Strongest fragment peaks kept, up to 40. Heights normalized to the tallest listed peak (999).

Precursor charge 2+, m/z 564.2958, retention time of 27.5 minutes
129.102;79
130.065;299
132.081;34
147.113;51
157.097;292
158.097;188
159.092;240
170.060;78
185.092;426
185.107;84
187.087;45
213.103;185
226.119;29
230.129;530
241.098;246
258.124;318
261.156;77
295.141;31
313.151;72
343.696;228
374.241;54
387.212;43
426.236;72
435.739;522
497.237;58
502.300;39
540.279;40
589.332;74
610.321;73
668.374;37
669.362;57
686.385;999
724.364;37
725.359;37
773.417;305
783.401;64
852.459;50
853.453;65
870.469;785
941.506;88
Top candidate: WAPSPSQLNK 0.99
PTMs: none; Elemental formula: C51H78N14O15; Calculated mass: 1126.5771 Da; Cleavages seen: 9 of 9; Observed mass: 1126.577 Da; Specificity: one end was not made by the enzyme; Order taken from the database: none
Matched peaks: y1-H2O 129.102; y1 147.113; internal PS-CO 157.097; imm. W 159.092; internal PS 185.092; a2 230.129; b2 258.124; y2 261.156; internal PSQ-H2O 295.141; internal PSQ 313.151; y6++ 343.696; y3 374.241; y7++ 387.212; internal PSQL 426.236; y8++ 435.739; internal PSPSQ 497.237; y4 502.300; internal PSQLN 540.279; y5 589.332; internal PSPSQL 610.321; y6-H2O 668.374; y6-NH3 669.362; y6 686.385; y7 773.417; y8-H2O 852.459; y8 870.469; y9 941.506

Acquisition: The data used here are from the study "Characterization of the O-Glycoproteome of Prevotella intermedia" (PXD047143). Organism: Prevotella intermedia ATCC 25611 = DSM 20706. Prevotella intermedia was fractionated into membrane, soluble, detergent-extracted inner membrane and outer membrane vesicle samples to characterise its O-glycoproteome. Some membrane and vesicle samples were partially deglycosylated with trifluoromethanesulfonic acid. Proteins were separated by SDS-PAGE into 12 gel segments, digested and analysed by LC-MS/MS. The sample: strain: ATCC 25611. The proteins were cleaved with trypsin. Instrument used: Orbitrap Fusion Lumos.